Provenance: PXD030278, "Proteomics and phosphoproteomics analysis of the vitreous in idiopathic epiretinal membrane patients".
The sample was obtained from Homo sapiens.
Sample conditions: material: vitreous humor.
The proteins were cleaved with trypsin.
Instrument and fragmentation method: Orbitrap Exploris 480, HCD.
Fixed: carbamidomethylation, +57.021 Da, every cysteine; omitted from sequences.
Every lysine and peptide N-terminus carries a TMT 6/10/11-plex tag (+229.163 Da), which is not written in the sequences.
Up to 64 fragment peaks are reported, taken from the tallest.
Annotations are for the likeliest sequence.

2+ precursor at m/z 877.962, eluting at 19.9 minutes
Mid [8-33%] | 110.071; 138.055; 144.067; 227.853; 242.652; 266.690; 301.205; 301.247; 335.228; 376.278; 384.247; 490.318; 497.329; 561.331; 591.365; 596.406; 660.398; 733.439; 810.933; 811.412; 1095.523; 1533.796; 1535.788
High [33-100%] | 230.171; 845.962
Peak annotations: {"230.171": "cleaved tag", "301.205": "b1", "376.278": "y1", "384.247": "b2-64", "490.318": "y2", "497.329": "b3-64", "561.331": "b3", "591.365": "y3", "660.398": "b4", "733.439": "y5", "845.962": "precursor-64^2+", "1095.523": "y8"}
Candidate sequences: {"AM[Oxidation]LVCSDAATNK": 0.99}
PTMs: oxidation on M2
Calculated monoisotopic mass: 1753.9108 Da
Share of listed intensity explained: 66%
Bonds covered: 7 of 11
From protein: Semaphorin-7A (SEMA7A, O75326)
Protein positions: 287-298
Protein's organism: Homo sapiens
Order taken from the database: M2-L3, C5-D7